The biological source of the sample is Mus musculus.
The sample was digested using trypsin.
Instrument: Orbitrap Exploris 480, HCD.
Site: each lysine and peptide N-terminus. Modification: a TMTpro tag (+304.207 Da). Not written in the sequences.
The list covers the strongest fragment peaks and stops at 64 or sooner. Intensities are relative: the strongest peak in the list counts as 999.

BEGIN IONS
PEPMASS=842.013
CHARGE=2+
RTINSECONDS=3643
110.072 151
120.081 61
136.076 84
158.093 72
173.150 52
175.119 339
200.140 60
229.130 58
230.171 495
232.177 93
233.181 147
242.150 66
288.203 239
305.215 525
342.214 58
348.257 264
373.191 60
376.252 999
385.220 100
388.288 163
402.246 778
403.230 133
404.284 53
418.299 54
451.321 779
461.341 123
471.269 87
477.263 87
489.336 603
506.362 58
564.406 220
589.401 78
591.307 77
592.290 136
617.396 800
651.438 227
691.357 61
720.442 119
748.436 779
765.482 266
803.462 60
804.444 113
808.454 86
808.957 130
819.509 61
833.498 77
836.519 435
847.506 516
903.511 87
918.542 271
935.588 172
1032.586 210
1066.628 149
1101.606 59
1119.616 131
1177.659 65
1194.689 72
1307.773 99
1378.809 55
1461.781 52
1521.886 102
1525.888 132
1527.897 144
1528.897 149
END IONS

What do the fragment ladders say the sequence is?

Precursor record: m/z 842.013 | charge 2+ | neutral mass 1682.011 Da.

y ladder (C-terminus first), start = water + proton (19.018):
y1 451.321: +432.303 = K(+304.21)
y2 564.406: +113.085 = L/I
y3 651.438: +87.032 = S
y4 765.482: +114.044 = N
y5 836.519: +71.037 = A
y6 935.588: +99.069 = V
y7 1066.628: +131.040 = M
y8 1194.689: +128.061 = Q
y9 1307.773: +113.084 = L/I
The gap from the last y ion to the whole peptide (MH+) is 375.25, which corresponds to A with the terminal +304.21

b series, read from the N-terminus, starting from a proton (1.007):
b1 376.252: +375.245 = A with the terminal +304.21
b2 489.336: +113.084 = L/I
b3 617.396: +128.060 = Q
b4 748.436: +131.040 = M
b5 847.506: +99.070 = V
b6 918.542: +71.036 = A
b7 1032.586: +114.044 = N
b8 1119.616: +87.030 = S
Whole peptide (MH+, less water) minus the last b ion: 545.39 = possibly K(+304.21) + L/I (order not shown)

The matching peptide is AIQMVANSLK; 1682.005 Da is its calculated mass. The steps do not tell L from I, so the letters chosen there are not shown by the ladders.

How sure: 0.99
Matched peaks:
m/z 242.150: int IQ
m/z 305.215: whole tag
m/z 348.257: a(1)
m/z 373.191: int IQM
m/z 376.252: b(1)
m/z 451.321: y(1)
m/z 461.341: a(2)
m/z 489.336: b(2)
m/z 564.406: y(2)
m/z 589.401: a(3)
m/z 617.396: b(3)
m/z 651.438: y(3)
m/z 720.442: a(4)
m/z 748.436: b(4)
m/z 765.482: y(4)
m/z 819.509: a(5)
m/z 833.498: precursor-NH3 2+
m/z 836.519: y(5)
m/z 847.506: b(5)
m/z 918.542: b(6)
m/z 935.588: y(6)
m/z 1032.586: b(7)
m/z 1066.628: y(7)
m/z 1101.606: b(8)-H2O
m/z 1119.616: b(8)
m/z 1177.659: y(8)-NH3
m/z 1194.689: y(8)
m/z 1307.773: y(9)